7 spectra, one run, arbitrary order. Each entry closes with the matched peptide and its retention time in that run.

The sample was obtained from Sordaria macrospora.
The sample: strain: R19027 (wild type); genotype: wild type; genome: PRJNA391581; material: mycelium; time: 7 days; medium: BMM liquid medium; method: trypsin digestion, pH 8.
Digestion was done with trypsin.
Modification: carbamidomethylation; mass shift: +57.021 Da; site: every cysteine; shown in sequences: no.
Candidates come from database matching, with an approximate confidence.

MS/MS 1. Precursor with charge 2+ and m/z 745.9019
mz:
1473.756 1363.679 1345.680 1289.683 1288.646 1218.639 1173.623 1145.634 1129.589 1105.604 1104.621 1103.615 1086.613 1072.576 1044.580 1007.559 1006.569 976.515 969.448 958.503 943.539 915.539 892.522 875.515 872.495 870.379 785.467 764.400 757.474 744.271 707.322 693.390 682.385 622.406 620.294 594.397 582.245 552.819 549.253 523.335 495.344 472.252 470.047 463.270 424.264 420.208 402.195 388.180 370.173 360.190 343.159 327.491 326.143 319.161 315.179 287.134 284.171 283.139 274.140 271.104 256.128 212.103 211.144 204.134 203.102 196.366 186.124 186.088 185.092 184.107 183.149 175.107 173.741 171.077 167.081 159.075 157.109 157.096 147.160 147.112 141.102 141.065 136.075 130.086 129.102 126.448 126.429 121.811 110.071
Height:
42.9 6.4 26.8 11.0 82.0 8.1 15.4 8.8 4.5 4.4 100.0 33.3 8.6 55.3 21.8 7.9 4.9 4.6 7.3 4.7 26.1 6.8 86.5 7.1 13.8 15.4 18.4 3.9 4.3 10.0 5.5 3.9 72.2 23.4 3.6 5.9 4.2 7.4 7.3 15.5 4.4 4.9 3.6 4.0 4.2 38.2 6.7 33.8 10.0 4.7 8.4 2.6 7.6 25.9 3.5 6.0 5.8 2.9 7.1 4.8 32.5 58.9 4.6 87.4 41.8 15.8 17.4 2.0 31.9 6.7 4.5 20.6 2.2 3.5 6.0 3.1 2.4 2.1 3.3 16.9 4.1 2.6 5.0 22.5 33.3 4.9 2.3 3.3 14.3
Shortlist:
* TTANPNPLPLSTHK (confidence 99%)
Matched peaks: 110.071 = immonium H; 129.102 = y_1-H2O; 130.086 = y_1-NH3; 147.112 = y_1; 175.107 = a_2; 185.092 = b_2-H2O; 203.102 = b_2; 256.128 = b_3-H2O; 274.140 = b_3; 283.139 = internal ANP; 284.171 = y_2; 287.134 = internal TAN; 326.143 = internal NPN; 360.190 = a_4; 370.173 = b_4-H2O; 388.180 = b_4; 472.252 = y_4; 582.245 = b_6-NH3; 682.385 = y_6; 892.522 = y_8; 1006.569 = y_9; 1103.615 = y_10
Likely co-fragmented peptide: RGPLVVYSAETDGK [z=2] - 204.134 = y_2; 319.161 = y_3; 420.208 = y_4; 424.264 = b_4; 523.335 = b_5; 549.253 = y_5; 622.406 = b_6; 707.322 = y_7; 785.467 = b_7; 870.379 = y_8; 872.495 = b_8; 943.539 = b_9; 969.448 = y_9; 1072.576 = b_10; 1173.623 = b_11; 1288.646 = b_12
Eluted at 26.0 min

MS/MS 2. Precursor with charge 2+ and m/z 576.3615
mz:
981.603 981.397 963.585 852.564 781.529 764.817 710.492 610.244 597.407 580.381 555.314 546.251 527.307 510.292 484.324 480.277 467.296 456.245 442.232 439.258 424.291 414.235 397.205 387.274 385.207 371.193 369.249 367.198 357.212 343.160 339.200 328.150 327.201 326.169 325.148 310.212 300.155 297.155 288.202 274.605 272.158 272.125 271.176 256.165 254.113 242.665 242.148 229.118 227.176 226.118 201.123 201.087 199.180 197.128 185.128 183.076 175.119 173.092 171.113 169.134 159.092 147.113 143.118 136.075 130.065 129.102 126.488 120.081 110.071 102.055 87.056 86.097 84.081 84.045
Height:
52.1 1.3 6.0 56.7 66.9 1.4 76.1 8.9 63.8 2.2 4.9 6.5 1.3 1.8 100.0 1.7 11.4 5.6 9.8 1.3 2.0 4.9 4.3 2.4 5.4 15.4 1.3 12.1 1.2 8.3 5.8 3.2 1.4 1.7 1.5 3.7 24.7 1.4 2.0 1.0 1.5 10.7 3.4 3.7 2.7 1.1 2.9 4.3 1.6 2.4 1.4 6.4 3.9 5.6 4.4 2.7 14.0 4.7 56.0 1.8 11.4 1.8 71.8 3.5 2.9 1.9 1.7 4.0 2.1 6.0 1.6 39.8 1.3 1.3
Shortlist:
* AVEAALLPVIR (confidence 99%)
Matched peaks: 84.045 = immonium E-H2O; 86.097 = immonium L/I; 102.055 = immonium E; 143.118 = a_2; 169.134 = internal PV-CO; 171.113 = b_2; 173.092 = internal EA-CO; 175.119 = y_1; 183.076 = internal EA-H2O; 185.128 = internal AL; 197.128 = internal PV; 199.180 = internal LL-CO; 201.087 = internal EA; 201.123 = internal VE-CO; 227.176 = internal LL; 229.118 = internal VE; 254.113 = internal EAA-H2O; 256.165 = internal AAL; 271.176 = y_2-NH3; 272.125 = internal EAA; 272.158 = a_3; 288.202 = y_2; 300.155 = b_3; 310.212 = internal LPV; 369.249 = internal AALL; 371.193 = b_4; 385.207 = internal EAAL; 387.274 = y_3; 414.235 = a_5; 442.232 = b_5; 467.296 = y_4-NH3; 484.324 = y_4; 555.314 = b_6; 580.381 = y_5-NH3; 597.407 = y_5; 710.492 = y_6; 781.529 = y_7; 852.564 = y_8; 981.603 = y_9
Eluted at 64.4 min

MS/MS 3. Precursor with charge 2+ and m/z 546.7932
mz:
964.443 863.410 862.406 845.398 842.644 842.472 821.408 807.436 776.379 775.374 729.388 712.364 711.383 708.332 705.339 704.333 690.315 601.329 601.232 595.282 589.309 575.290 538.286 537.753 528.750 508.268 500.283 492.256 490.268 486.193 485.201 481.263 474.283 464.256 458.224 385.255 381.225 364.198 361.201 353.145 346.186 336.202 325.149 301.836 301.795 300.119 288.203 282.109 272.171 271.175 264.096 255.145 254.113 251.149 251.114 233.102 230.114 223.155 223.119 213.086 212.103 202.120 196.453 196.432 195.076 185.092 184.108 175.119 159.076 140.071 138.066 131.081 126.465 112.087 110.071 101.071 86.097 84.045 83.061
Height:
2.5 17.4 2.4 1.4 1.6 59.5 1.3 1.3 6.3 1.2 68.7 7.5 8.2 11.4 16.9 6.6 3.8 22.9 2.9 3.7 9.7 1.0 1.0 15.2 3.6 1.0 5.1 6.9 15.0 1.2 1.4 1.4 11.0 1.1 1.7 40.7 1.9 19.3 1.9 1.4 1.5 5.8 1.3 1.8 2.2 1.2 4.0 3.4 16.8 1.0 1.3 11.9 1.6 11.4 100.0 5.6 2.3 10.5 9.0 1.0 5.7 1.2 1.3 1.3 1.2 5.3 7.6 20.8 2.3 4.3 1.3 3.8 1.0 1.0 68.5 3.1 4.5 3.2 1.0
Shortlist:
* [Acetyl]-AHLQTDIPR (confidence 99%)
Matched peaks: 84.045 = immonium Q-NH3; 86.097 = immonium L/I; 101.071 = immonium Q; 110.071 = immonium H; 112.087 = immonium R-NH3; 175.119 = y_1; 223.119 = a_2; 223.155 = internal HL-CO; 233.102 = b_2-H2O; 251.114 = b_2; 251.149 = internal HL; 255.145 = y_2-NH3; 272.171 = y_2; 336.202 = a_3; 346.186 = b_3-H2O; 364.198 = b_3; 385.255 = y_3; 458.224 = internal LQTD; 481.263 = y_8-H2O²⁺; 490.268 = y_8²⁺; 492.256 = b_4; 500.283 = y_4; 575.290 = b_5-H2O; 601.329 = y_5; 690.315 = b_6-H2O; 708.332 = b_6; 711.383 = y_6-H2O; 712.364 = y_6-NH3; 729.388 = y_6; 821.408 = b_7; 842.472 = y_7
Likely co-fragmented peptide: QTSADDWLR [z=2] - 230.114 = b_2; 288.203 = y_2; 474.283 = y_3; 589.309 = y_4; 704.333 = y_5; 775.374 = y_6; 862.406 = y_7
Eluted at 34.1 min

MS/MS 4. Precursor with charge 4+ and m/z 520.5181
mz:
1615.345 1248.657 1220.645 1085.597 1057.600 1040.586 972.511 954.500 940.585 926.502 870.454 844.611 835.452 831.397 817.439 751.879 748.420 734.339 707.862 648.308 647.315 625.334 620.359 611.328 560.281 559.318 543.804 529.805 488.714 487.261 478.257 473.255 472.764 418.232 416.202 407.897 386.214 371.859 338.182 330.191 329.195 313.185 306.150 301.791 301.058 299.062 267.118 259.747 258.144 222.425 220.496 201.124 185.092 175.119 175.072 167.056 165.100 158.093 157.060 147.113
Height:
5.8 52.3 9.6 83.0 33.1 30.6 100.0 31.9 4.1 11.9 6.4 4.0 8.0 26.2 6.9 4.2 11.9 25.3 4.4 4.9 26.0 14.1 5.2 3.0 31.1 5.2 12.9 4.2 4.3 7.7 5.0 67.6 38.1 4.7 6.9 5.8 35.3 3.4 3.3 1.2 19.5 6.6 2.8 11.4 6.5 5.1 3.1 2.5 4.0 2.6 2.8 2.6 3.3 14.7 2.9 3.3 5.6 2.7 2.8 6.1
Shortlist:
* LRNHVQSHLYPSSSSGPGR (confidence 99%)
Matched peaks: 157.060 = internal SS-H2O; 158.093 = y_1-NH3; 165.100 = y_3²⁺; 175.072 = internal SS; 175.119 = y_1; 185.092 = internal PS; 329.195 = y_3; 338.182 = internal SHL; 386.214 = y_4; 416.202 = y_9²⁺; 418.232 = b_7²⁺; 473.255 = y_5; 478.257 = b_12³⁺; 560.281 = y_6; 620.359 = b_5; 647.315 = y_7; 707.862 = b_12-H2O²⁺; 734.339 = y_8; 748.420 = b_6; 751.879 = b_13-NH3²⁺; 817.439 = b_7-H2O; 831.397 = y_9; 835.452 = b_7; 954.500 = b_8-H2O; 972.511 = b_8; 1057.600 = a_9; 1085.597 = b_9; 1248.657 = b_10
Eluted at 10.2 min

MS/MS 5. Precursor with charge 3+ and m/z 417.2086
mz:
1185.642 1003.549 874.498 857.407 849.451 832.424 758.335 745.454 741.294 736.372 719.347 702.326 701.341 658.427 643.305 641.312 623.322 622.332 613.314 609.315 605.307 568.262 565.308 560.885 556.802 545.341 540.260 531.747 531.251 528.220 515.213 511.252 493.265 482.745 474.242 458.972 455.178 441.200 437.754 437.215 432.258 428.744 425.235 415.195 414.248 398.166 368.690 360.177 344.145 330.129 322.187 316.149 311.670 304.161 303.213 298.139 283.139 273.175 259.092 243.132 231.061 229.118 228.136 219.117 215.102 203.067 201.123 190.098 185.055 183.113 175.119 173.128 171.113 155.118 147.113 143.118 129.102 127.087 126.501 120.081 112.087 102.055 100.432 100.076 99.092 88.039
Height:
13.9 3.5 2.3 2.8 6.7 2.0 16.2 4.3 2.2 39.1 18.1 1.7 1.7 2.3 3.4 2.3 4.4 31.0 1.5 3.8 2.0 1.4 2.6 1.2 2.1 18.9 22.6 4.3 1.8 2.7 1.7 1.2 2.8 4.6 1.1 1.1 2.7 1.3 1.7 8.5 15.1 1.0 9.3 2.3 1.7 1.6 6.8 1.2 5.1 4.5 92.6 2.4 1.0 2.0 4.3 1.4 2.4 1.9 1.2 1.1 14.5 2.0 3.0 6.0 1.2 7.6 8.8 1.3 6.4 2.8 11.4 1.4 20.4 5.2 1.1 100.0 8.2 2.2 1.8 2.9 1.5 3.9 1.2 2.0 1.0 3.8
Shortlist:
* AVDDLNGKDFR (confidence 90%)
Matched peaks: 88.039 = immonium D; 112.087 = immonium R-NH3; 120.081 = immonium F; 143.118 = a_2; 171.113 = b_2; 175.119 = y_1; 201.123 = internal DL-CO; 203.067 = internal DD-CO; 215.102 = internal VD; 228.136 = internal LN; 229.118 = internal DL; 231.061 = internal DD; 311.670 = y_5²⁺; 322.187 = y_2; 330.129 = internal VDD; 344.145 = internal DDL; 360.177 = y_6-NH3²⁺; 368.690 = y_6²⁺; 415.195 = internal NGKD; 425.235 = y_7²⁺; 437.215 = y_3; 482.745 = y_8²⁺; 531.251 = y_9-H2O²⁺; 531.747 = y_9-NH3²⁺; 540.260 = y_9²⁺; 565.308 = y_4; 605.307 = y_5-NH3; 622.332 = y_5; 719.347 = y_6-NH3; 736.372 = y_6; 832.424 = y_7-NH3; 849.451 = y_7
Eluted at 20.2 min

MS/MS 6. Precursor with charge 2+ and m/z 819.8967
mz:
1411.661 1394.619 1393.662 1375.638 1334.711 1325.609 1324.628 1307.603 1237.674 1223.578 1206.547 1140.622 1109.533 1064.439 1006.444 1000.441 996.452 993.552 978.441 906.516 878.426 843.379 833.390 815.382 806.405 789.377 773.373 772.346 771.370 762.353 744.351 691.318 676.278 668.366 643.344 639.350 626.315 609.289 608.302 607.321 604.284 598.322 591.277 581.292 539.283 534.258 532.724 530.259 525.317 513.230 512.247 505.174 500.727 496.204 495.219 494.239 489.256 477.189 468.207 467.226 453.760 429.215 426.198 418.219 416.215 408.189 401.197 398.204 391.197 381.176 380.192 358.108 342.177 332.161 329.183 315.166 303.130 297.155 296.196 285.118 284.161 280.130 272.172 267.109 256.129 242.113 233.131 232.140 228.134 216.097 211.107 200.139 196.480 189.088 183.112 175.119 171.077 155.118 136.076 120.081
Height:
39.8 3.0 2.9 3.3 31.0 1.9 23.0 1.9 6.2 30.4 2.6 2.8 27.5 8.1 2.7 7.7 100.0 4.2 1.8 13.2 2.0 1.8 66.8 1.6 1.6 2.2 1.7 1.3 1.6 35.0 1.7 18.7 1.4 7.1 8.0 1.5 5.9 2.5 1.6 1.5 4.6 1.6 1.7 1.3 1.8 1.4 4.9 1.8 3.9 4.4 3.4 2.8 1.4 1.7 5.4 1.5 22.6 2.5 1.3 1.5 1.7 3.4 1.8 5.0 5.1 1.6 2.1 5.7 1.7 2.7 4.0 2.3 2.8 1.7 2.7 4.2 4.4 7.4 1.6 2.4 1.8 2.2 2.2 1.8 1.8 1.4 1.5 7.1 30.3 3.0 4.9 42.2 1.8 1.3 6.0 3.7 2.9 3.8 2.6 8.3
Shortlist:
* NLSTNLYAASDAWGR (confidence 99%)
Matched peaks: 136.076 = immonium Y; 175.119 = y_1; 200.139 = a_2; 211.107 = b_2-NH3; 216.097 = internal TN; 228.134 = b_2; 232.140 = y_2; 285.118 = internal STN-H2O; 297.155 = b_3-H2O; 303.130 = internal STN; 315.166 = b_3; 329.183 = internal TNL; 391.197 = internal NLY; 398.204 = b_4-H2O; 401.197 = y_3-NH3; 408.189 = y_8-H2O²⁺; 416.215 = b_4; 418.219 = y_3; 489.256 = y_4; 512.247 = b_5-H2O; 513.230 = b_5-NH3; 530.259 = b_5; 604.284 = y_5; 626.315 = b_6-NH3; 643.344 = b_6; 691.318 = y_6; 762.353 = y_7; 789.377 = b_7-NH3; 806.405 = b_7; 815.382 = y_8-H2O; 833.390 = y_8; 978.441 = y_9-H2O; 996.452 = y_9; 1109.533 = y_10; 1206.547 = y_11-NH3; 1223.578 = y_11; 1307.603 = y_12-NH3; 1324.628 = y_12; 1411.661 = y_13
Likely co-fragmented peptide: TSAATM[Oxidation]SSNPGTPPFSPGLNPGVPR [z=3] - 189.088 = b_2; 272.172 = y_2; 525.317 = y_5; 906.516 = y_9; 993.552 = y_10; 1140.622 = y_11; 1237.674 = y_12
Eluted at 57.3 min

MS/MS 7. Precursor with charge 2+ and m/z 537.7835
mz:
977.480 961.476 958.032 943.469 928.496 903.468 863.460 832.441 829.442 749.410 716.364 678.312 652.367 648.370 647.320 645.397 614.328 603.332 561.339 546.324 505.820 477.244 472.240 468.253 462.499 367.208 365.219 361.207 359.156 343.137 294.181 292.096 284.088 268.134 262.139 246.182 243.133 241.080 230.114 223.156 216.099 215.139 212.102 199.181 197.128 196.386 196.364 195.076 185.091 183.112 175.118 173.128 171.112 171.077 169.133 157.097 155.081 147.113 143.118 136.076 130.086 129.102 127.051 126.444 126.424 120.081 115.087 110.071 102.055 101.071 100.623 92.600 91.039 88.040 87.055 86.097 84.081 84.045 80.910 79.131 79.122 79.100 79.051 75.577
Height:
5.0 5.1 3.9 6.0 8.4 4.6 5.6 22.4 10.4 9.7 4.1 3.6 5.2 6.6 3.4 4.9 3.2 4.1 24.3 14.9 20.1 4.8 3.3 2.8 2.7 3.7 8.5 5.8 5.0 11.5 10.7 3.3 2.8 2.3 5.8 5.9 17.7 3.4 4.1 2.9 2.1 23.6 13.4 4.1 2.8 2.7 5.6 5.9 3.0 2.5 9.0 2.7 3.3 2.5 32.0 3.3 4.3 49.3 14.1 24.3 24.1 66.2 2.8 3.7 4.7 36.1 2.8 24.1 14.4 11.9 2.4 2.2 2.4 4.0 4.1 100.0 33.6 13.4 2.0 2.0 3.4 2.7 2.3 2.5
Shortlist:
* NPNTSPVAFK (confidence 99%)
Matched peaks: 84.081 = immonium K-NH3; 87.055 = a_1; 120.081 = immonium F; 129.102 = y_1-H2O; 130.086 = y_1-NH3; 147.113 = y_1; 195.076 = b_2-NH3; 212.102 = b_2; 294.181 = y_2; 365.219 = y_3; 561.339 = y_5; 648.370 = y_6; 863.460 = y_8
Eluted at 23.6 min